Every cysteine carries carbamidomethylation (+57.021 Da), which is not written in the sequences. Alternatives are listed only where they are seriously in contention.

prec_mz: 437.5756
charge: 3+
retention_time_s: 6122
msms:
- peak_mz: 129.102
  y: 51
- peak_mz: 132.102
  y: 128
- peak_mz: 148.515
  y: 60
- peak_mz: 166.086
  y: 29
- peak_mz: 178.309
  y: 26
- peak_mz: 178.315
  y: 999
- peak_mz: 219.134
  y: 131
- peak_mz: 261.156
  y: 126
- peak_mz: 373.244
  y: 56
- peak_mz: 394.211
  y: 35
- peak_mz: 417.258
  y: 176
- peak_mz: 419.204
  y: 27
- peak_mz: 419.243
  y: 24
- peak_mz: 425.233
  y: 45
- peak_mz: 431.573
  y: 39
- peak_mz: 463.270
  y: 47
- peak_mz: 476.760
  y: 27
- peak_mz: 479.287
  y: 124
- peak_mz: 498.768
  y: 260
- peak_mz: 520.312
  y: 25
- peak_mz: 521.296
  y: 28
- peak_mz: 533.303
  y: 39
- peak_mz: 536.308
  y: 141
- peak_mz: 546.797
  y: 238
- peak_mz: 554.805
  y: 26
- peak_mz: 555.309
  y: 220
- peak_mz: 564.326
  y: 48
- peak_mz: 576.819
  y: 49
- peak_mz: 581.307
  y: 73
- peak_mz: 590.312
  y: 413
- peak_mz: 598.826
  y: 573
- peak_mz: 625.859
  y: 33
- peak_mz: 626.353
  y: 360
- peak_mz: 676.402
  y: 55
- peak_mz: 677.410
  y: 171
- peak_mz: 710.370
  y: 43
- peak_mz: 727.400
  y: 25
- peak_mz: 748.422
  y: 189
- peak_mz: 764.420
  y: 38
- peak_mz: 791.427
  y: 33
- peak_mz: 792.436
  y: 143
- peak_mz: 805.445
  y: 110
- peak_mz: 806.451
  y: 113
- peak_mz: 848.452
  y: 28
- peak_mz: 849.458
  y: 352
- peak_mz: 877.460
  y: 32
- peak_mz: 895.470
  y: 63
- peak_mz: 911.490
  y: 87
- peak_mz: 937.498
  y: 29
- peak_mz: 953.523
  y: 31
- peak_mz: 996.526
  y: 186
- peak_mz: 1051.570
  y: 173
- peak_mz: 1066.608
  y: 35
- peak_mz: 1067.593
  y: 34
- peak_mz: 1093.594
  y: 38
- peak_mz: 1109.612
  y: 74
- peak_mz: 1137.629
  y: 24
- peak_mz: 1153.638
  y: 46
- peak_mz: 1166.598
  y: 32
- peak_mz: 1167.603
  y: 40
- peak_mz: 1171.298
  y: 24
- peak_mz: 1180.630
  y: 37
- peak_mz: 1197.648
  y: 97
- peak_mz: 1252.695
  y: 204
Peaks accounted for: y1 132.102, y2 219.134, c2 261.156, c3 417.258, int DRF 419.204, c7++ 425.233, prec-H2O+++ 431.573, z4 463.270, y4 479.287, c8++ 498.768, z5+H 521.296, y5 536.308, b9++ 546.797, c9++ 555.309, c4 564.326, b10-H2O++ 581.307, b10++ 590.312, c10++ 598.826, c5-H 676.402, c5 677.410, y7 764.420, c6-H 791.427, c6 792.436, c7-H 848.452, c7 849.458, z8 895.470, y8 911.490, c8 996.526, z9 1051.570, y9 1067.593, c9 1109.612, z10 1166.598, z10+H 1167.603
Peptide call: KDRFIDGFISL
Match probability: 99%
Monoisotopic mass: 1309.7030 Da | Error: +1.5 ppm | Intensity explained: 60% | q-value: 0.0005 | Source protein: Phosphatidylcholine-sterol acyltransferase (LCAT, P04180) | Location: 223-233 | Taxon: Homo sapiens | Residues whose order the peaks leave open: none

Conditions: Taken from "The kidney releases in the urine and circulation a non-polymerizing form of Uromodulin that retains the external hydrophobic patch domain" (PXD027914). In terms of species, the sample is from Homo sapiens. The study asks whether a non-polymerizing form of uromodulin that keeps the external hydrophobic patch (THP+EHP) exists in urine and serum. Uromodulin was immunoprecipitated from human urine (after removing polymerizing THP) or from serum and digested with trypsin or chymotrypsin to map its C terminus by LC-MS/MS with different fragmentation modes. Sample conditions: method: Orbitrap Fusion Lumos, chymotrypsin digest, EThcD. The proteins underwent chymotrypsin digestion. These are EThcD spectra.